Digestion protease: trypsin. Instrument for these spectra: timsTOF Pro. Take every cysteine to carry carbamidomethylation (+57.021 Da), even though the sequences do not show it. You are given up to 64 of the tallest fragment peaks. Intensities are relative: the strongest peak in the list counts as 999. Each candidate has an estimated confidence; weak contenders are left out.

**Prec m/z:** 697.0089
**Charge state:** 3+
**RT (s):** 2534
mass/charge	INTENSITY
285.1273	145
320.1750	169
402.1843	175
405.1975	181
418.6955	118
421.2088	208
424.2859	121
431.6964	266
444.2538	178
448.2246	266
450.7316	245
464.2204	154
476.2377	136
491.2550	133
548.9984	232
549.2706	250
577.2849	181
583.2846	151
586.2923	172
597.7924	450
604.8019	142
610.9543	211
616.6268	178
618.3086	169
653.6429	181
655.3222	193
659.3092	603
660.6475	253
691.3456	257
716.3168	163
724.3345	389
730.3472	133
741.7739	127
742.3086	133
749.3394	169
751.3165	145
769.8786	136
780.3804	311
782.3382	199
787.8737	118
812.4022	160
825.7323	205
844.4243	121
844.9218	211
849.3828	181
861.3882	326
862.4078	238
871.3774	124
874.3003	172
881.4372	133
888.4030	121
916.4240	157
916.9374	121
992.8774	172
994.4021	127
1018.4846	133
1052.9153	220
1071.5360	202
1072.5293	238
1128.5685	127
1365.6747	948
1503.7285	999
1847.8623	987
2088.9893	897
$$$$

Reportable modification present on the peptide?
Negative.

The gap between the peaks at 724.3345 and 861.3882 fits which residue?
A residue mass of 137.0589, that of histidine (H), matches the observed gap of 137.0537.

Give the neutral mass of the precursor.
2088.005 Da, calculated as (m/z − 1.00728) × 3.

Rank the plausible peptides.
LQCLAHGTHPIHFEWSR (almost certain)

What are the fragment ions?
y12 = 1503.7285, y15 = 1847.8623, b12 = 1365.6747, y16^3 = 659.3092, y5 = 724.3345, y6 = 861.3882, b7 = 780.3804, y3 = 448.2246, p-17^3 = 691.3456, b10-18^2 = 549.2706, y14^2 iso1 = 844.9218, y8 = 1071.5360, y10^2 = 655.3222, y15^3 = 616.6268, b3 = 402.1843, b5 = 586.2923, b14-18^2 = 812.4022, y9^2 = 604.8019, b8 = 881.4372, b9 = 1018.4846, y14^2 = 844.4243, y13^2 = 787.8737